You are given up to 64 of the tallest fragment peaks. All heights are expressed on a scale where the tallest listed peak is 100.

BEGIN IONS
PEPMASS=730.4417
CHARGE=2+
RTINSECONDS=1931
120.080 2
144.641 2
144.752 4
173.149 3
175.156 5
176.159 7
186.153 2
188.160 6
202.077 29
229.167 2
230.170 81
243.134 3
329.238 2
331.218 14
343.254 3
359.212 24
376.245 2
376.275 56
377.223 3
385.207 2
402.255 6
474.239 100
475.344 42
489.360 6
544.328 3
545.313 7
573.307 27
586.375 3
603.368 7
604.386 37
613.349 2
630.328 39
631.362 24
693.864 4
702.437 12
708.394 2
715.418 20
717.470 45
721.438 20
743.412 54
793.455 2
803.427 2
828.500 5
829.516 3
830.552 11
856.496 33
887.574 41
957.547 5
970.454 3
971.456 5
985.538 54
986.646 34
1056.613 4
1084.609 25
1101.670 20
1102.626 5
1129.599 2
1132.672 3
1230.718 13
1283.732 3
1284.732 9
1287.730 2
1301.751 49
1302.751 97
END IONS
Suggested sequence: (+229.16)-EDVGIIEVK(+229.16)
Conf.: tentative, 50%
Lower-ranked matches: (+229.16)-EDVGLIEVK(+229.16) (tentative, 50%)
These differ only by I and L, which have the same mass.
Neutral mass: 1458.869 Da
Assignments, assuming the first: 376.28 (y1+) | 475.34 (y2+) | 604.39 (y3+) | 717.47 (y4+) | 830.55 (y5+) | 887.57 (y6+) | 986.65 (y7+) | 1101.67 (y8+) | 359.21 (b1+) | 474.24 (b2+) | 573.31 (b3+) | 630.33 (b4+) | 743.41 (b5+) | 856.50 (b6+) | 985.54 (b7+) | 1084.61 (b8+) | 586.38 (y3-H2O+) | 331.22 (a1+) | 545.31 (a3+) | 715.42 (a5+) | 828.50 (a6+) | 957.55 (a7+) | 1056.61 (a8+) | 721.44 (parent-H2O++) | 243.13 (int IE) | 385.21 (int DVGI) | 230.17 (whole tag)

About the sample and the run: The sample analysed here came from Chryseobacterium sp. P567. Recorded for this sample: strain: WX1; material: cells; time: 24 h; medium: doxycycline degradation medium. Protease for the digest: trypsin. Instrument: Orbitrap Exploris 480, HCD.